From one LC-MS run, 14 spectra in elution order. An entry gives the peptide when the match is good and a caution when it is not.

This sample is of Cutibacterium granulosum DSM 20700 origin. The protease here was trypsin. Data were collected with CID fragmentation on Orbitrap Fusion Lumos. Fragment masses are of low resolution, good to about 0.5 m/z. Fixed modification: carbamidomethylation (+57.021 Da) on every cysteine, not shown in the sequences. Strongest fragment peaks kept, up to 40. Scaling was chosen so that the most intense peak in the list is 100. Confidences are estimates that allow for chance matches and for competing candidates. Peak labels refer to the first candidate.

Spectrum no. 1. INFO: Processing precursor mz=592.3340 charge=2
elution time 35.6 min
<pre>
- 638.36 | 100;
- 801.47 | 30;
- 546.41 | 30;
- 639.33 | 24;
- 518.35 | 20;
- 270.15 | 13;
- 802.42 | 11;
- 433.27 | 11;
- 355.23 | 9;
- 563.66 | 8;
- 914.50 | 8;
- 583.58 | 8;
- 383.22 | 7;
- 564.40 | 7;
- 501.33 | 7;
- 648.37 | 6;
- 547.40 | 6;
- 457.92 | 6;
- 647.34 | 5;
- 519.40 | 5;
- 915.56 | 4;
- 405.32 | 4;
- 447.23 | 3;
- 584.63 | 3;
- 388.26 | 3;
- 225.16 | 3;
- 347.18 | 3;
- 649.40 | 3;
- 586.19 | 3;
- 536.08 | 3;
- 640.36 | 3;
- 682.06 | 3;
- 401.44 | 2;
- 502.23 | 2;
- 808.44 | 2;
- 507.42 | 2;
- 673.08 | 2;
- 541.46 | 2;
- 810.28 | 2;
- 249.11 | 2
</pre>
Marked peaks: 347.18 y3, 638.36 y6, 801.47 y7, 914.50 y8, 457.92 y8++, 507.42 y9++, 270.15 b3, 383.22 b4, 546.41 b5, 355.23 a4, 518.35 a5, 547.40 b5 iso1, 639.33 y6 iso1, 802.42 y7 iso1, 915.56 y8 iso1
Assignment: LGVLYPGHTAR [near certain]
Calculated monoisotopic mass: 1182.6509 Da
Explained intensity: 73%
Observed mass: 1182.653 Da
Specificity: one end was not made by the enzyme
Residues whose order the peaks leave open: L1-G2, P6-H8, T9-R11

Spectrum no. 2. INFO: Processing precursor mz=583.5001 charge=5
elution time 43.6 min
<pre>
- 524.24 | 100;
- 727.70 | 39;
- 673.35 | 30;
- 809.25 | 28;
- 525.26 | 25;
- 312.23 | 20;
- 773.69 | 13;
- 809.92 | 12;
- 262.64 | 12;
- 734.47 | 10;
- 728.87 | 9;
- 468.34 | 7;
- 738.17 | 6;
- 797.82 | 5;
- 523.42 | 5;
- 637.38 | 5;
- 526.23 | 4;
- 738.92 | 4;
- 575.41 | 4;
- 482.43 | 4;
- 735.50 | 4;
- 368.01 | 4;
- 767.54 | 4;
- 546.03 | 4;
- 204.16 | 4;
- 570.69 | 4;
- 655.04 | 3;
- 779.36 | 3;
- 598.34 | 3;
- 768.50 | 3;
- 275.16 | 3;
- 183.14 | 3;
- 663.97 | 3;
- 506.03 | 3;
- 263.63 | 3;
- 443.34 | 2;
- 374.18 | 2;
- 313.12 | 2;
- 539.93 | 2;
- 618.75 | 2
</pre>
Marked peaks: 312.23 y2, 524.24 y4, 262.64 y4++, 637.38 y5, 734.47 y6, 673.35 b6-NH3 or b18+++, 727.70 b19+++ or b12++, 525.26 y4 iso1, 735.50 y6 iso1
Assignment: DRFVTALKEEHQVGSGVYYPIPN(+0.98)HR [very likely]
Calculated monoisotopic mass: 2912.4569 Da
Explained intensity: 61%
Observed mass: 2912.464 Da
Residues whose order the peaks leave open: D1-Y19, P22-N23, H24-R25

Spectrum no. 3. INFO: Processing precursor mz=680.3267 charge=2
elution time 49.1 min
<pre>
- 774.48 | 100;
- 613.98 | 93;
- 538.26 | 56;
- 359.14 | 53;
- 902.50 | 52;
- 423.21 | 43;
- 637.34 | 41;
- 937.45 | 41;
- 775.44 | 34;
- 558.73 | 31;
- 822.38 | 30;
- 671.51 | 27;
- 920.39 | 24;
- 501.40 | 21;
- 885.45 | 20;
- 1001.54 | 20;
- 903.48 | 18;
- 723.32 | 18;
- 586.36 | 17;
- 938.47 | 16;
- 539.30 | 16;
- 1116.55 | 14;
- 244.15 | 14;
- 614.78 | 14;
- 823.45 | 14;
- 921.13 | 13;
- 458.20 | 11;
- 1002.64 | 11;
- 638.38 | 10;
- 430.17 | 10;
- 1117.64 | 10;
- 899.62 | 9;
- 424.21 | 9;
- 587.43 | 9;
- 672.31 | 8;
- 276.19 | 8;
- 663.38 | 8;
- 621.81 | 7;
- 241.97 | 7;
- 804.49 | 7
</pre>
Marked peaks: 276.19 y2, 423.21 y3, 538.26 y4, 637.34 y5, 774.48 y6, 902.50 y7, 1001.54 y8, 501.40 y8++, 1116.55 y9, 558.73 y9++, 244.15 b2, 359.14 b3, 458.20 b4, 586.36 b5, 723.32 b6, 822.38 b7, 937.45 b8, 885.45 y7-NH3, 804.49 b7-H2O, 920.39 b8-NH3, 430.17 a4, 671.51 parent-H2O++, 424.21 y3 iso1, 539.30 y4 iso1, 587.43 b5 iso1, 638.38 y5 iso1, 775.44 y6 iso1, 823.45 b7 iso1, 903.48 y7 iso1, 938.47 b8 iso1, 1002.64 y8 iso1, 1117.64 y9 iso1
Assignment: GWDVQHVDFTR [near certain]
Calculated monoisotopic mass: 1358.6367 Da
Explained intensity: 84%
Observed mass: 1358.639 Da
Specificity: one end was not made by the enzyme
Residues whose order the peaks leave open: G1-W2, T10-R11

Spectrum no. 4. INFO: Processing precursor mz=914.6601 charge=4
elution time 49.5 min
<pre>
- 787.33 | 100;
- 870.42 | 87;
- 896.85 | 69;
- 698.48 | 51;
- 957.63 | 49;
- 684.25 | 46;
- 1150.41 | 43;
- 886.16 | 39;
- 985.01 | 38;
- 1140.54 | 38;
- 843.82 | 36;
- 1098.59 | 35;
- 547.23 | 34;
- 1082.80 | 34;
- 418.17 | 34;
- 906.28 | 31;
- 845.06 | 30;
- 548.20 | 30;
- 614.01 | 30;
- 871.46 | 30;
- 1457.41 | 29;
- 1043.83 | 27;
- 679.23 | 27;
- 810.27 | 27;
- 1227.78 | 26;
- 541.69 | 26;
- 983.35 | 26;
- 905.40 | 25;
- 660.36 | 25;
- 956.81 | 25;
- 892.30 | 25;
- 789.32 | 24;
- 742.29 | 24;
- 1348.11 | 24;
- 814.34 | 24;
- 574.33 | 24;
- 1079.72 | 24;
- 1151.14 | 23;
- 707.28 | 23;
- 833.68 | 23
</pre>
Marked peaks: 418.17 y4, 547.23 y5, 684.25 y6, 870.42 y8, 541.69 y10++, 614.01 y12++, 956.81 y27+++, 787.33 b6, 983.35 b8, 1098.59 b9, 679.23 b11++, 1043.83 b18++, 1150.41 b20++, 871.46 y8 iso1
Assignment: MIEEHFPVDMQVSMKPADVDESGPDGEHESGVR selected as M+1 [very likely]
Calculated monoisotopic mass: 3653.6072 Da
Explained intensity: 41%
Observed mass: 3654.611 Da (M+1 peak)
Residues whose order the peaks leave open: M1-F6, P7-V8, M10-Q11, V12-D18, V19-D20, S22-G23, P24-D25, G26-E27, S30-R33

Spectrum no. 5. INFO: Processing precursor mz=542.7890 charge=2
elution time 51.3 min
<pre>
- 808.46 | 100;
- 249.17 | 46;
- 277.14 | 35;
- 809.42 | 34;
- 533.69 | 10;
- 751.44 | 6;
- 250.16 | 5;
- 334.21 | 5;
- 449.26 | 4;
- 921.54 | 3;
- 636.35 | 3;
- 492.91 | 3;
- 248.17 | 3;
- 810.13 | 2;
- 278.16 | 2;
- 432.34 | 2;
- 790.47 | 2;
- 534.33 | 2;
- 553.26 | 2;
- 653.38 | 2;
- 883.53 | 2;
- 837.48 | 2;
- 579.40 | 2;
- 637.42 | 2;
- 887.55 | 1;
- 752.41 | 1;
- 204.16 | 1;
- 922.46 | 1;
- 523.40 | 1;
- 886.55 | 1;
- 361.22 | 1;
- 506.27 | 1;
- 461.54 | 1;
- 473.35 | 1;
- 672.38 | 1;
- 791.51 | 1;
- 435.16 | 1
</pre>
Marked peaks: 248.17 y2, 432.34 y4, 751.44 y7, 808.46 y8, 277.14 b2, 334.21 b3, 449.26 b4, 506.27 b5, 653.38 b6, 837.48 b8, 790.47 y8-H2O, 249.17 a2, 533.69 parent-H2O++, 752.41 y7 iso1, 809.42 y8 iso1
Assignment: YLGN(+0.98)GFALTK [near certain]
Calculated monoisotopic mass: 1083.5601 Da
Explained intensity: 86%
Observed mass: 1083.563 Da
Residues whose order the peaks leave open: Y1-L2, A7-L8, T9-K10

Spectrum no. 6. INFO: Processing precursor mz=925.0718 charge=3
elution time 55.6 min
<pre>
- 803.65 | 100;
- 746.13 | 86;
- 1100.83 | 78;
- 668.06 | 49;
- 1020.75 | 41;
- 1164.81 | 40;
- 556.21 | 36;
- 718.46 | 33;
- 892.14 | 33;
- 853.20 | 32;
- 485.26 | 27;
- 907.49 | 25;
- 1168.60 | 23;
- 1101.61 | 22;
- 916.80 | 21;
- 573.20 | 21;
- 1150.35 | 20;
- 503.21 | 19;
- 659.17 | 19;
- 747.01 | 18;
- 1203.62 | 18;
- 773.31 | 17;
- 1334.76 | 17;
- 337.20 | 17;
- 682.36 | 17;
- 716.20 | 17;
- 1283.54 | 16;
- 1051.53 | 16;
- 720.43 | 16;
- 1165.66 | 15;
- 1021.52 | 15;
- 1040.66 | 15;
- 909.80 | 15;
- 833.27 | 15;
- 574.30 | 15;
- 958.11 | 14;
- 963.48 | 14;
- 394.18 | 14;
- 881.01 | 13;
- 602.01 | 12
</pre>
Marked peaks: 718.46 y6, 833.27 y7, 1334.76 y12, 668.06 y12++, 746.13 y14++, 803.65 y15++, 853.20 y16++, 1020.75 y19++, 1164.81 y22++, 1168.60 b11, 1283.54 b12, 720.43 b14++, 556.21 b6-H2O, 773.31 b8-H2O, 1051.53 b10-H2O, 485.26 b5-H2O or y4-H2O, 503.21 b5 or y4, 1100.83 y20++ or y10
Assignment: EGVCGACGFMVN(+0.98)GVPHGPLDNTPACR [likely]
Observed mass: 2772.194 Da

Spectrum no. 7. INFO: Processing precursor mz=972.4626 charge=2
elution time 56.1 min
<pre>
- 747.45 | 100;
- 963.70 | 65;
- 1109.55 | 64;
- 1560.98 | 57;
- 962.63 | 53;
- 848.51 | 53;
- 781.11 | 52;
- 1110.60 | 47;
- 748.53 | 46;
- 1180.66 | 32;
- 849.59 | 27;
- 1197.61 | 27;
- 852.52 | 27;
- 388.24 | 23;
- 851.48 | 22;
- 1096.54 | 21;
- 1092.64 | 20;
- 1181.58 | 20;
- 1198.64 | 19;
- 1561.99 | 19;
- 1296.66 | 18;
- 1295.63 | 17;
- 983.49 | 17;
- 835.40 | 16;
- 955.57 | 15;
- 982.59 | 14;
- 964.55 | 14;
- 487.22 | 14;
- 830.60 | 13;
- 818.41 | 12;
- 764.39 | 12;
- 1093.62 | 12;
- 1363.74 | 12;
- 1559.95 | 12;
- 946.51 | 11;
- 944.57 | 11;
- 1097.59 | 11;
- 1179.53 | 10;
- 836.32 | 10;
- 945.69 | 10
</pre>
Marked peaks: 388.24 y4, 487.22 y5, 747.45 y7, 848.51 y8, 962.63 y9, 1109.55 y10, 1180.66 y11, 1295.63 y12, 764.39 b6, 835.40 b7, 982.59 b8, 1096.54 b9, 1197.61 b10, 944.57 y9-H2O, 1092.64 y10-NH3, 818.41 b7-NH3, 1179.53 b10-H2O, 963.70 parent-H2O++, 748.53 y7 iso1, 836.32 b7 iso1, 849.59 y8 iso1, 1093.62 y10-NH3 iso1, 1097.59 b9 iso1, 1110.60 y10 iso1, 1181.58 y11 iso1, 1198.64 b10 iso1
Assignment: IDEYQN(+0.98)AFNTPYVAAAR [very likely] or IDEYQ(+0.98)NAFNTPYVAAAR [long shot]
The doubt is over which residue is modified.
Calculated monoisotopic mass: 1942.9061 Da
Explained intensity: 72%
Observed mass: 1942.911 Da
Residues whose order the peaks leave open: I1-Q5, P11-Y12, A14-R17

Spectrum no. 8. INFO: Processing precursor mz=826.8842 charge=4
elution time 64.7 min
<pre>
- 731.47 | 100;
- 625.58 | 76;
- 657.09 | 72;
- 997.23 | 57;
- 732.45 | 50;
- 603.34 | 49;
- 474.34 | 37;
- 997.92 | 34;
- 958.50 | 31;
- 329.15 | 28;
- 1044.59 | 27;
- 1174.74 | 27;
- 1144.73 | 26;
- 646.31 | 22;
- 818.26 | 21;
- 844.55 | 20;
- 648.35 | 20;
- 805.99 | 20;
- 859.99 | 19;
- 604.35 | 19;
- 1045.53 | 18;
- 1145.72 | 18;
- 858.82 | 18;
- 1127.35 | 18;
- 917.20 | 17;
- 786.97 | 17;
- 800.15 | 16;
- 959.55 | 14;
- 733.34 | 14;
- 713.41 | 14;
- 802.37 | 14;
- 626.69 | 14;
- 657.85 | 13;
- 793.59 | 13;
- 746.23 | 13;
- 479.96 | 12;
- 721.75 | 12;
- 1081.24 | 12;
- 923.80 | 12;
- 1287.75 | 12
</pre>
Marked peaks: 474.34 y3, 603.34 y4, 731.47 y5, 844.55 y6, 958.50 y7, 479.96 y7++, 1144.73 y9, 657.09 y11++, 625.58 b10++, 802.37 b13++, 859.99 b14++, 917.20 b16++, 997.23 b17++, 1081.24 b19++, 1287.75 b23++, 858.82 b23+++, 713.41 y5-H2O, 604.35 y4 iso1, 732.45 y5 iso1, 959.55 y7 iso1, 1145.72 y9 iso1
Assignment: SRRPVYLDMMPPCN(+0.98)GGCPAGENIQEWLR [very likely]
Calculated monoisotopic mass: 3303.5046 Da
Explained intensity: 66%
Observed mass: 3303.508 Da
Residues whose order the peaks leave open: S1-M10, P11-C13, P18-A19, G20-E21, W26-R28

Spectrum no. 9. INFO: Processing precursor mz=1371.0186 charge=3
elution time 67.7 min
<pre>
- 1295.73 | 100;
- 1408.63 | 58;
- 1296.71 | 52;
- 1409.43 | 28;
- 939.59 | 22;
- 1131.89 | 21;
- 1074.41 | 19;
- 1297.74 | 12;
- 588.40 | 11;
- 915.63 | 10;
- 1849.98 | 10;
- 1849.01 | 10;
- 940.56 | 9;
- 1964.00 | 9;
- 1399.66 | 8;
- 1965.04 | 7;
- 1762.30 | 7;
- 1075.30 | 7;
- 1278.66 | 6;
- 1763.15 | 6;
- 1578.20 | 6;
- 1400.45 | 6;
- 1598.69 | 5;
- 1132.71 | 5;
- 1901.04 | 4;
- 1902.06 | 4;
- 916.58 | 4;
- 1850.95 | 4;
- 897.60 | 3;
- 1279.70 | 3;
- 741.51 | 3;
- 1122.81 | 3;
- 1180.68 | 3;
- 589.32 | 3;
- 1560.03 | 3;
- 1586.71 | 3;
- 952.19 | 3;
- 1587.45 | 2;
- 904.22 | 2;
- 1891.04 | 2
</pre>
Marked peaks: 588.40 y4, 915.63 y7, 1296.71 y10, 904.22 y15++, 1074.41 y18++, 1131.89 y19++, 939.59 b8, 1180.68 b10, 1849.01 b16, 1964.00 b17, 1891.04 b33++, 897.60 y7-H2O, 1295.73 b11 or y22++, 1408.63 b25++ or y24++, 916.58 y7 iso1, 940.56 b8 iso1, 1297.74 y10 iso1, 1849.98 b16 iso1, 1965.04 b17 iso1
Assignment: RHLQAMSDQLDPELVDDLLN(+0.98)APQLTEHDLVDQERR [toss-up] or RHLQAMSDQLDPELVDDLLNAPQ(+0.98)LTEHDLVDQERR [long shot] or RHLQAMSDQLDPELVDDLLNAPQLTEHDLVDQERR selected as M+1 [long shot]
Observed mass: 4110.034 Da

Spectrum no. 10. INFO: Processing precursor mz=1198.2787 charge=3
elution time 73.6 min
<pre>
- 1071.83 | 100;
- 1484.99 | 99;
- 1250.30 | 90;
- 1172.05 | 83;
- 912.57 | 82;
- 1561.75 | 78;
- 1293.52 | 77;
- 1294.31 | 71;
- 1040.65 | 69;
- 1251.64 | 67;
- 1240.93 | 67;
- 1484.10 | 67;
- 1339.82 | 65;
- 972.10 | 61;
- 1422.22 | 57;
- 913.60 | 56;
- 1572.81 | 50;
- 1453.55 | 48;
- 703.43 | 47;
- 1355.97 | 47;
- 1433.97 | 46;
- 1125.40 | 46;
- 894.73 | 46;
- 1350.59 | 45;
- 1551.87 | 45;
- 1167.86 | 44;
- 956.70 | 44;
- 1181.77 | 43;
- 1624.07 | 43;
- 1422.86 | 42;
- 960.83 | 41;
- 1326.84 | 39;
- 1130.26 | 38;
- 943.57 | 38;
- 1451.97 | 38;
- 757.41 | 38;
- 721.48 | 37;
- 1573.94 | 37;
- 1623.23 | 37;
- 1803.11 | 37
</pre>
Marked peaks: 943.57 y17++, 972.10 y18++, 1172.05 y22++, 1250.30 y24++, 1293.52 y25++, 1350.59 y26++, 1422.22 y28++, 1572.81 y30++, 1125.40 b22++
Assignment: DIGYDWGSLSGVTVSIGDVQ(+0.98)TPPTKPQILAGYEK [toss-up] or DIGYDWGSLSGVTVSIGDVQTPPTKPQ(+0.98)ILAGYEK [long shot]
The doubt is over which residue is modified.
Observed mass: 3591.814 Da

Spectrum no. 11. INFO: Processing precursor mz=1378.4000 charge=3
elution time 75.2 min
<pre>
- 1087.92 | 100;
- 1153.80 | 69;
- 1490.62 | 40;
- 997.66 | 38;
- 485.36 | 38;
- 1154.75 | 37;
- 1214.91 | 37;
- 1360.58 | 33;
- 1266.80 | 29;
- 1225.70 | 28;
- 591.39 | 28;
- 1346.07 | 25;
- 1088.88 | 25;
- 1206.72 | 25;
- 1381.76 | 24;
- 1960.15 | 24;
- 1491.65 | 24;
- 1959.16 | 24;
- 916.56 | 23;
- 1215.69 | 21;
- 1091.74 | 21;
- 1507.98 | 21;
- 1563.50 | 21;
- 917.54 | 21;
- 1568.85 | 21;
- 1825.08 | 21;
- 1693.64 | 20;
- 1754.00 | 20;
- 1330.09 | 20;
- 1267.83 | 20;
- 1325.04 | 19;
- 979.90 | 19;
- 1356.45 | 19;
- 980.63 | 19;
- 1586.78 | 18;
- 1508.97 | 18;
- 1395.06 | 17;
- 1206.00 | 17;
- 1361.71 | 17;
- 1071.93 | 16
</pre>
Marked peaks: 485.36 y4, 1153.80 y11, 1266.80 y12, 1395.06 y13, 1507.98 y14, 1568.85 y30++, 997.66 b9, 1225.70 b11, 1071.93 b20++, 1490.62 b28++, 1825.08 b35++, 1330.09 b38+++, 1346.07 y26-H2O++, 1154.75 y11 iso1, 1267.83 y12 iso1, 1508.97 y14 iso1
Assignment: LDDDARVPDN(+0.98)LAELSELTSSPDASIIKLPNISASVPQLK [long shot] or LDDDARVPDNLAELSELTSSPDASIIKLPNISASVPQLK selected as M+1 [long shot]
Observed mass: 4132.178 Da

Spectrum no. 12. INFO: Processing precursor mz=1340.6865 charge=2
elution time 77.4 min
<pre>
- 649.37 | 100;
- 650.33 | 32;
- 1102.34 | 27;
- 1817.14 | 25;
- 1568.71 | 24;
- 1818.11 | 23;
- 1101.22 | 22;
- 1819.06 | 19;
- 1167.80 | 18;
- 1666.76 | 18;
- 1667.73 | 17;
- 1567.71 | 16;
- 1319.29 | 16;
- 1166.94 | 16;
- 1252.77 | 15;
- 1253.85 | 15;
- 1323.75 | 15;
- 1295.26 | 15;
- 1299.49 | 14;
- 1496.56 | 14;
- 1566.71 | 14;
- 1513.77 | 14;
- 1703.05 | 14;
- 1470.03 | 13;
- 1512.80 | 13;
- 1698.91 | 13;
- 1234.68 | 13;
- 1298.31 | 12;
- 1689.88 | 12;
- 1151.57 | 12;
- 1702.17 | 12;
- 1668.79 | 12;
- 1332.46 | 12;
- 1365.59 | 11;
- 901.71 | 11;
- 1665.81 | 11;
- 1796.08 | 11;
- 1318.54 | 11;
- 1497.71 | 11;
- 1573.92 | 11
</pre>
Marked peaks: 649.37 y5, 1151.57 y9, 1252.77 y10, 1365.59 y11, 1512.80 y12, 1796.08 y15, 1167.80 b12, 901.71 b17++, 1234.68 y10-H2O, 650.33 y5 iso1, 1513.77 y12 iso1
Assignment: VGRPGQGMTVALFITCINDVMFPR selected as M+1 [very likely]
Calculated monoisotopic mass: 2678.3495 Da
Explained intensity: 36%
Observed mass: 2679.358 Da (M+1 peak)
Residues whose order the peaks leave open: V1-T9, V10-L12, C16-I17, N18-D19, V20-R24

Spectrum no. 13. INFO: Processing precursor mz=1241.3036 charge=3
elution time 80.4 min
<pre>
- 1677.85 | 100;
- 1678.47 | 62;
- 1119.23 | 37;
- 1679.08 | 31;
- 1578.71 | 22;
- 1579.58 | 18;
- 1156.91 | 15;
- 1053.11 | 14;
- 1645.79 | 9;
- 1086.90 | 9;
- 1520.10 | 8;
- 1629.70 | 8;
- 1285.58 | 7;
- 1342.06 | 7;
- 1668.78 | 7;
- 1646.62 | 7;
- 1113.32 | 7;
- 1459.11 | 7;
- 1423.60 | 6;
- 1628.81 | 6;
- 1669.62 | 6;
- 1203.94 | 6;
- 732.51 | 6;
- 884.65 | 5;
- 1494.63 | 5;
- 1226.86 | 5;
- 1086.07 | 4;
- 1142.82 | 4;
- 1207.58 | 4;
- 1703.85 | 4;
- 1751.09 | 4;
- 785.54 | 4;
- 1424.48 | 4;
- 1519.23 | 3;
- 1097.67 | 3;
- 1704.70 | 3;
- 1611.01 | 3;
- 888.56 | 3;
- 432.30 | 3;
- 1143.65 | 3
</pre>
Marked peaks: 432.30 y4, 888.56 y8, 1086.07 y21++, 1142.82 y22++, 1578.71 y31++, 1113.32 b23++, 1645.79 b33++
Assignment: VGVIPTPAAAYLVGELGTDLGVMLSASHNPM(+15.99)PDN(+0.98)GIK [likely] or VGVIPTPAAAYLVGELGTDLGVM(+15.99)LSASHNPMPDN(+0.98)GIK [long shot]
The doubt is over which residue is modified.
Observed mass: 3720.889 Da

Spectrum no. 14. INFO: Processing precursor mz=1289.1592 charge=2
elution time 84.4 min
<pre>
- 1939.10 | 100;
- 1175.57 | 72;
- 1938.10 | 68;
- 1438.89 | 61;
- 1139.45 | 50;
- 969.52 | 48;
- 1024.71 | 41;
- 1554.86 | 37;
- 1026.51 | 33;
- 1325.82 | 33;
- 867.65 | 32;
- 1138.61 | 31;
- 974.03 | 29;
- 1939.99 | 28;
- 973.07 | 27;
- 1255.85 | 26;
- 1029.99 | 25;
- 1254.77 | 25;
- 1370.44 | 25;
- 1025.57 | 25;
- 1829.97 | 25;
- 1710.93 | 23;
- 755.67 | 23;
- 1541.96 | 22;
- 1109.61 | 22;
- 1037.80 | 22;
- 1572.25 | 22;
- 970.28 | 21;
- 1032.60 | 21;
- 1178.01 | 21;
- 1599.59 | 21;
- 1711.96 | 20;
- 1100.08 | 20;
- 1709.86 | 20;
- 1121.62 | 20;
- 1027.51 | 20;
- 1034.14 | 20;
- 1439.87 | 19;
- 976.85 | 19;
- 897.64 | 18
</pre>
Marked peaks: -
Assignment: unknown
Observed mass: 2576.304 Da